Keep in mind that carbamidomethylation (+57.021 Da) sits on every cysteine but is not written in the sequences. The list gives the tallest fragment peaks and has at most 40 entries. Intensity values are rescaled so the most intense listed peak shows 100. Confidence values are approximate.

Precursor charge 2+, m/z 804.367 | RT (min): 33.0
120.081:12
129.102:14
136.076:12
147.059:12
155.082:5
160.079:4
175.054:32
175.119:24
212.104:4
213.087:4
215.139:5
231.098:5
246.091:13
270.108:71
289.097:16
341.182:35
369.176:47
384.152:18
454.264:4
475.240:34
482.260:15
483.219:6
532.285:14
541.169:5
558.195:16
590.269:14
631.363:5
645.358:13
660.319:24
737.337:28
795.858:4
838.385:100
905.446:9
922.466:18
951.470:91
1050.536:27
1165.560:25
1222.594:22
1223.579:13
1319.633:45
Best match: (+43.01)-MNPGDVITFDNWR
Reliability: 85%
Not ruled out: anything else 15%
PTMs: carbamylation on the N-terminus | Formula: C70H102N20O22S | Calculated monoisotopic mass: 1606.7198 Da | Bond coverage: 11 of 12 | Protein: Gamma-butyrobetaine dioxygenase (BBOX1, O75936)
Fragment ions: 175.119 = y1, 475.240 = y3, 590.269 = y4, 737.337 = y5, 838.385 = y6, 951.470 = y7, 1050.536 = y8, 1165.560 = y9, 1222.594 = y10, 1319.633 = y11, 660.319 = y11++, 175.054 = b1, 289.097 = b2, 558.195 = b5, 541.169 = b5-NH3, 147.059 = a1, 795.858 = parent-NH3++, 155.082 = int PG, 212.104 = int NP, 215.139 = int IT, 270.108 = int PGD, 369.176 = int PGDV, 384.152 = int NPGD, 482.260 = int PGDVI, 120.081 = immonium F

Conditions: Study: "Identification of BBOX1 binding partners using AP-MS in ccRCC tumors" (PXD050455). Material from Homo sapiens was analysed. Tumor lysates were ultracentrifuged and about 60 mg protein was immunoprecipitated with HA-agarose. Eluates in 8M urea were TCA-precipitated, reduced, alkylated, trypsin-digested and C18-desalted. Technical duplicates were run on Easy nLC 1200 with Q Exactive HF. Sample details: material: cell-derived xenograft tumor; extract: HA-agarose immunoprecipitate, tryptic digest. Protein digestion was performed with trypsin. Which instrument and fragmentation? Q Exactive HF and HCD.